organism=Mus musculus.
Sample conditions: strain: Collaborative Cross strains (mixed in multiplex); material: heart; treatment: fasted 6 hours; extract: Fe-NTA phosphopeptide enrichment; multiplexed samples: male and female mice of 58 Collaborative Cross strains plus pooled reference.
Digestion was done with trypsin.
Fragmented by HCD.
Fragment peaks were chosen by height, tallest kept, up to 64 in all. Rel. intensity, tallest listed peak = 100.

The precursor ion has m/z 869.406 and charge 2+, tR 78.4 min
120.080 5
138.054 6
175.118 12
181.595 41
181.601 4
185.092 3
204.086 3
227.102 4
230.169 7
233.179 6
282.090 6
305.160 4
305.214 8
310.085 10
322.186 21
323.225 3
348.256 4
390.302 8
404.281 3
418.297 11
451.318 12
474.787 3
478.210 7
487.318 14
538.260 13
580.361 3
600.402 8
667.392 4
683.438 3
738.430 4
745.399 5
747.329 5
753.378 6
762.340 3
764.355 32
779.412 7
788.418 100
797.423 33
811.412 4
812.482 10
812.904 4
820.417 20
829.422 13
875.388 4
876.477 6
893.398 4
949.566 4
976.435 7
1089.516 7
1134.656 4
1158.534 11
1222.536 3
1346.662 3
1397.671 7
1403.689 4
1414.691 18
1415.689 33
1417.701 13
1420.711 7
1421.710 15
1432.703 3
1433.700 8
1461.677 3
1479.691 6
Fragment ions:
175.12 y1 +R
322.19 y2 +F
538.26 y4 +SE
764.36 y6 +PE
893.40 y7 +E
418.30 b1 +(tmtpro)-L
305.16 y2-NH3
747.33 y6-NH3
875.39 y7-H2O
976.44 y8-CH4SO
1089.52 y9-CH4SO
1222.54 y10-H3PO4
487.32 b2-H3PO4
600.40 b3-H3PO4
876.48 b5-H3PO4
390.30 a1
820.42 prec-H3PO4++
120.08 immonium F
305.21 whole tag
Likeliest peptide: (tmtpro)-LS(ph)LM(ox)EPESEFR
How sure: 99%
Theoretical neutral mass: 1736.8017 Da
Bond coverage: 6 of 10
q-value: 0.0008
Taxon: Mus musculus
Observed mass: 1736.797 Da
Order taken from the database: S2-M4, P6-E7, S8-E9